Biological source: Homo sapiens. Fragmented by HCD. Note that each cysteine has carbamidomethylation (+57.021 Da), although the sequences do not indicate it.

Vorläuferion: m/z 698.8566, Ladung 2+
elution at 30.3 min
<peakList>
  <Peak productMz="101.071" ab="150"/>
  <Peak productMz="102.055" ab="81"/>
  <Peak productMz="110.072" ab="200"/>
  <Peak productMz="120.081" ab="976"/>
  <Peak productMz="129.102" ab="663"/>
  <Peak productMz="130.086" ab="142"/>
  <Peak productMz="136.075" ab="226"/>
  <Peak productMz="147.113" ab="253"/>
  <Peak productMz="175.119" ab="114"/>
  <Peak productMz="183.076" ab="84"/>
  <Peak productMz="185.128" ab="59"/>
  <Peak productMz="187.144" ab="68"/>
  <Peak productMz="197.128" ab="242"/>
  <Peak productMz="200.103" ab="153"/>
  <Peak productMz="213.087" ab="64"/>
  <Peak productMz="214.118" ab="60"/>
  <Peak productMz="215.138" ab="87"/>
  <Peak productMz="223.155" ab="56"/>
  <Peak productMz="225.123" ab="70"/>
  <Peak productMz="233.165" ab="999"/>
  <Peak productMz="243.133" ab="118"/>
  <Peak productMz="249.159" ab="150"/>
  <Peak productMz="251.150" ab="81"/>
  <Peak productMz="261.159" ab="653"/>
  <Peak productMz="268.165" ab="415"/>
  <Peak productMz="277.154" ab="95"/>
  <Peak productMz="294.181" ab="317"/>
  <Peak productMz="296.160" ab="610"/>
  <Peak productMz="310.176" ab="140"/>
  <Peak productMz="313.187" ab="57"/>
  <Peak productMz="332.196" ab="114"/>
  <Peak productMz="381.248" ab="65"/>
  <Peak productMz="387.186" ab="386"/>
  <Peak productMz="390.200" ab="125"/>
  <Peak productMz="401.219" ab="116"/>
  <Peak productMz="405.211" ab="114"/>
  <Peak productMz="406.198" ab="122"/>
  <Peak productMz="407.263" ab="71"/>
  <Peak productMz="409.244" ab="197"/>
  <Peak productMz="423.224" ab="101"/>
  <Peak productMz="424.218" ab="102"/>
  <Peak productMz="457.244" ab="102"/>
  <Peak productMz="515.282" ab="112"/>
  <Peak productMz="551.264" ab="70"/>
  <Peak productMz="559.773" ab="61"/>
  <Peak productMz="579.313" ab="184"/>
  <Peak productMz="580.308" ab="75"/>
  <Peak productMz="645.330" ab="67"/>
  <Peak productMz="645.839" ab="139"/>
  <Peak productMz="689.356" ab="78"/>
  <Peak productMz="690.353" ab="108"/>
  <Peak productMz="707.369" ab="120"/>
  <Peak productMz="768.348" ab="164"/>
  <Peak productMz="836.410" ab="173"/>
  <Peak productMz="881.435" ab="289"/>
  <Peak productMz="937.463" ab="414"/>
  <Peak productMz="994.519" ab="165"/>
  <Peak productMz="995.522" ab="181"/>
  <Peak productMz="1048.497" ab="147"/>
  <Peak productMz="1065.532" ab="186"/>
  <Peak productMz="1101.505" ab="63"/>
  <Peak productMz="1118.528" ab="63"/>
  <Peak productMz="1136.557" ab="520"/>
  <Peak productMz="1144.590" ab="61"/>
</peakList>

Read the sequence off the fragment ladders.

The precursor sits at m/z 698.8566 with charge 2+, so the neutral mass is 1395.699 Da.

Here is the y series, read from the C-terminus and starting from water plus a proton (19.018):
y1 147.113: +128.095 = K
y2 294.181: +147.068 = F
y3 407.263: +113.082 = L/I
y5 579.313: +172.050 = a gap that could be D + G
y6 707.369: +128.056 = Q
y7 836.410: +129.041 = E
y8 937.463: +101.053 = T
y9 1065.532: +128.069 = Q
y10 1136.557: +71.025 = A
Last y ion to MH+: 260.15 = a gap that could be F + L/I

b ions in order from the N-terminus, measured from a proton (1.007):
b2 261.159: +260.152 = a gap that could be F + L/I
b3 332.196: +71.037 = A
b(n) 690.353: +358.157 = an open gap

The steps fix [260.152]AQTEQ[172.050]LFK, where a mass stands for residues that they leave open. I and L are not distinguished.

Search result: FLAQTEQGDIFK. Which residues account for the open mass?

Gap 260.152 -> FL (260.152)
Gap 172.050 -> GD (172.048)
The whole peptide comes to 1395.703 Da, against 1395.699 measured.

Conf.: 0.99
Fragment assignments: 233.165 a2; 120.081 imm. F; 129.102 y1-H2O; 261.159 b2; 1136.557 y10; 937.463 y8; 294.181 y2; 147.113 y1; 1065.532 y9; 579.313 y5; 836.410 y7; 200.103 int. AQ; 101.071 imm. Q; 1048.497 y9-NH3; 130.086 y1-NH3; 707.369 y6; 332.196 b3; 690.353 b6; 277.154 y2-NH3; 102.055 imm. E; 689.356 y6-H2O; 407.263 y3; 559.773 y10-H2O++; 185.128 int. LA; 313.187 int. LAQ